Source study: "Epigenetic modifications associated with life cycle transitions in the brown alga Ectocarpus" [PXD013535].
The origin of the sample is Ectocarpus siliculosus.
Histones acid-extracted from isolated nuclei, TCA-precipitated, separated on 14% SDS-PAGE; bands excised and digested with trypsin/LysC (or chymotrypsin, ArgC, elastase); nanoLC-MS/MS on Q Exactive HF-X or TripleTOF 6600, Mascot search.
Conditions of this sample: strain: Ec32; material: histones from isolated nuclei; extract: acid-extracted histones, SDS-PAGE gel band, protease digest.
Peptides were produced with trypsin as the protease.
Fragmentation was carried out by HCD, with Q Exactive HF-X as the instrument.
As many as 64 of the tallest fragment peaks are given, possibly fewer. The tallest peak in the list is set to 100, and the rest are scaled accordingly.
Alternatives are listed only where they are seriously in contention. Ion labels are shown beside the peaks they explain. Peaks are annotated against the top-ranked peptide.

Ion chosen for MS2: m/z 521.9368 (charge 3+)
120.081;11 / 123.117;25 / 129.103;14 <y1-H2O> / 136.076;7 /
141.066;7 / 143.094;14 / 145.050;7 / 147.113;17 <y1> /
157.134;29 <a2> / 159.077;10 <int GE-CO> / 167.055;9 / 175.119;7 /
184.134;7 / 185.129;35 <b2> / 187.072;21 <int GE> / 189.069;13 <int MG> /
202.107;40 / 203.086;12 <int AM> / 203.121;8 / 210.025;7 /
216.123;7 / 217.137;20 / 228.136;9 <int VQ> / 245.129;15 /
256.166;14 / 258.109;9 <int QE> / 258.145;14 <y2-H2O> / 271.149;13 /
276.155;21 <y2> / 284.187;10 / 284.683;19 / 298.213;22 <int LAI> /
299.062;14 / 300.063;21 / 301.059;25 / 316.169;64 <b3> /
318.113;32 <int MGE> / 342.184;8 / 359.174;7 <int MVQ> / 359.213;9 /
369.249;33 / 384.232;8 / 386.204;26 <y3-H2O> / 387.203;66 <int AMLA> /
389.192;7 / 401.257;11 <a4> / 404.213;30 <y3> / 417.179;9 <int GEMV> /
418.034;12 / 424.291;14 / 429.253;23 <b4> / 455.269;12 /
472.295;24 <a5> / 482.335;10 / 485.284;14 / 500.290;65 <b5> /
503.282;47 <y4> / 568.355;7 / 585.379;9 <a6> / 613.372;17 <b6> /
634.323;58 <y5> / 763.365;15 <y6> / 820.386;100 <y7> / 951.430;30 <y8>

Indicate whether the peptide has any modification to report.
No, none.

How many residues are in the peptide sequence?
It contains 14 residues.

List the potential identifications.
LAMLAIMGEMVQEK (confident)

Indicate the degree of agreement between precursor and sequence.
Expected m/z 521.9363; deviation +1.0 ppm.